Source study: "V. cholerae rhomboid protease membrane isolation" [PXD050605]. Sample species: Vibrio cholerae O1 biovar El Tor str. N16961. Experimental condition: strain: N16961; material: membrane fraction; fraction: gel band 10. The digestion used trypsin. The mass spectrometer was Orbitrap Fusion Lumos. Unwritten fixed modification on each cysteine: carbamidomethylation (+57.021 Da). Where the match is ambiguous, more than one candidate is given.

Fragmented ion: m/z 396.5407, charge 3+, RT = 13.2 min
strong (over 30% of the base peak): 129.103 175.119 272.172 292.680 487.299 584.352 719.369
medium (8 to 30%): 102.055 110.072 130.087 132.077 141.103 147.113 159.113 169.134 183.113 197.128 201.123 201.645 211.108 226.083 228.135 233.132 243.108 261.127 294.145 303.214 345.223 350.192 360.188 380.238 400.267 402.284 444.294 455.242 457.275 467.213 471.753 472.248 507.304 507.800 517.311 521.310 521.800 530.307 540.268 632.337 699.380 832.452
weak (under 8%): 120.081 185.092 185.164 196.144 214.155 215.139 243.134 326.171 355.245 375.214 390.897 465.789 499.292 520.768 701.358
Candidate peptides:
- M[+15.9949]LEVDPSKPR, probability 0.99
Modifications: oxidation on M1
Theoretical neutral mass: 1186.6016 Da
Precursor mass error: -1.1 ppm
Explained intensity: 36%
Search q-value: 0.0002
Source protein: DNA-binding dual transcriptional regulator OmpR (VC_2714, Q9KNL8)
Organism: Vibrio cholerae
Precursor neutral mass: 1186.600 Da
Interpreted peaks: 102.055 is Imm-E | 175.119 is y1 | 197.128 is b2-CH4SO | 233.132 is a2 | 261.127 is b2 | 272.172 is y2 | 292.680 is y5++ | 326.171 is b3-CH4SO | 350.192 is y6++ | 400.267 is y3 | 455.242 is y8-H2O++ | 487.299 is y4 | 540.268 is b5-CH4SO | 584.352 is y5 | 699.380 is y6